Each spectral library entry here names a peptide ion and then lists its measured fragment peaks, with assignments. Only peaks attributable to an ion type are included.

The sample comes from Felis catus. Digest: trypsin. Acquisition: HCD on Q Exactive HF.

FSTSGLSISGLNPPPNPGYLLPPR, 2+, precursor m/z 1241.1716
1889.043[59] y18;
1802.012[40] y17;
1688.917[211] y16;
1601.883[111] y15;
1544.866[41] y14;
1431.776[222] y13;
1414.755[27] y13-17;
1317.735[999] y12;
1300.706[45] y12-17;
1220.683[200] y11;
1123.633[56] y10;
919.449[19] b10-18;
912.533[144] y8;
775.398[18] b8-18;
680.320[19] b7;
662.316[35] b7-18;
659.371[51] y12^2;
626.293[33] int. PPNPGY;
595.393[21] y5;
593.293[18] b6;
575.285[29] b6-18;
565.299[20] a6;
482.311[41] y4;
406.210[59] int. NPPP;
372.191[22] int. SGLN;
369.225[313] y3;
352.199[34] y3-17;
351.214[26] y3-18;
345.177[19] int. SGLS;
318.146[20] b3-18;
309.156[32] int. NPP;
272.172[26] y2;
258.145[42] int. SGL;
201.124[22] int. LS;
175.119[75] y1
Est. probability: 99%